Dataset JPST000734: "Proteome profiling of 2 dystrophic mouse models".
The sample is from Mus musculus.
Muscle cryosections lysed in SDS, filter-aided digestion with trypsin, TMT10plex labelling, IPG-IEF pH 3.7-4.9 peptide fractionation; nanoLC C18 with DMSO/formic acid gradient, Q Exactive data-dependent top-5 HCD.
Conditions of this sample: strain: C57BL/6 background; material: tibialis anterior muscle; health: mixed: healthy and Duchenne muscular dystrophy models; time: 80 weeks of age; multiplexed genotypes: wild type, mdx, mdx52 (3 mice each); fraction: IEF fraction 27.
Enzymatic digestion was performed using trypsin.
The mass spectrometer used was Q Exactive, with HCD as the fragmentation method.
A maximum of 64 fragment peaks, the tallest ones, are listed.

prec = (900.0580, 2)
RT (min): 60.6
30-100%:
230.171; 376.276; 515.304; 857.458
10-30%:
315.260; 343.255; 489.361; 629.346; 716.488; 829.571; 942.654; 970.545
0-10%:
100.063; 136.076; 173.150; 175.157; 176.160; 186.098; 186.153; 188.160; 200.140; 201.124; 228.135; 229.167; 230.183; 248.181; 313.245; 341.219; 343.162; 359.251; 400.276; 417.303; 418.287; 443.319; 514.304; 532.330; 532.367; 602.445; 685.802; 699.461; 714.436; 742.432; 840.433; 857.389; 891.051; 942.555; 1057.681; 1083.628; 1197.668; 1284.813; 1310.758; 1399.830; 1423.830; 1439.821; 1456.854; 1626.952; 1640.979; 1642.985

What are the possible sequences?
[TMT6plex]-IGDNLDILNLLK[TMT6plex], 99%

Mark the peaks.
y1 (376.276), y2 (489.361), y3 (602.445), y4 (716.488), y5 (829.571), y6 (942.654), y7 (1057.681), y9 (1284.813), y10 (1399.830), y11 (1456.854), b1 (343.255), b2 (400.276), b3 (515.304), b4 (629.346), b5 (742.432), b6 (857.458), b7 (970.545), b8 (1083.628), b9 (1197.668), b10 (1310.758), b11 (1423.830), y1-NH3 (359.251), y4-NH3 (699.461), y11-NH3 (1439.821), b6-NH3 (840.433), a1 (315.260), a5 (714.436), precursor-H2O++ (891.051), internal NL-CO (200.140), internal NL (228.135), internal ILN (341.219), internal DNL (343.162), cleaved tag (230.171)

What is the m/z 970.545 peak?
The ion b7 gives the peak at m/z 970.545; it corresponds to the first 7 residues (IGDNLDI), charge 1+.

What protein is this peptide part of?
Uveal autoantigen with coiled-coil domains and ankyrin repeats (Uaca, Q8CGB3), residues 244 to 255.

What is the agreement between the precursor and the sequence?
From the calculated m/z, 900.0558, an error of +2.5 ppm follows.